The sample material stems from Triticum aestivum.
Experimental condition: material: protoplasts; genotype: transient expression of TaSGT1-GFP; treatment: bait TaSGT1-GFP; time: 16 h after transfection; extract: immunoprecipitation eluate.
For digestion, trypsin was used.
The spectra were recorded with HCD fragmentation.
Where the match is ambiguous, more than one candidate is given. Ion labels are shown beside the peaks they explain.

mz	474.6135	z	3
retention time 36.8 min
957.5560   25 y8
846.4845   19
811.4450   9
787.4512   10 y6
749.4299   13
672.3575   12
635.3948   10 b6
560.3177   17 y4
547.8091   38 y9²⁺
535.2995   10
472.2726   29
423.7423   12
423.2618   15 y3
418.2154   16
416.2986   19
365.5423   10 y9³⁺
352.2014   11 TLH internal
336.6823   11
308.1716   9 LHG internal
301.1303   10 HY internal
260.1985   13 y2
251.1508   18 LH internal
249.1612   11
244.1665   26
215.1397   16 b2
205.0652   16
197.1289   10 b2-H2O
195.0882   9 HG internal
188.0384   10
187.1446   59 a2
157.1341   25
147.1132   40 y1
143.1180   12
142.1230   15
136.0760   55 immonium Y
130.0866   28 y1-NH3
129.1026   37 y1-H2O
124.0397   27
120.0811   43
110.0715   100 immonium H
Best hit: LTLHGLVQHYIK
Posterior probability: 0.99
Other contenders: none
Modifications: none | Theoretical neutral mass: 1420.8191 Da | Mass error: -0.3 ppm | Matched intensity: 61% | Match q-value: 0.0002 | Residues whose order the peaks leave open: L1-T2, G5-L6, V7-Q8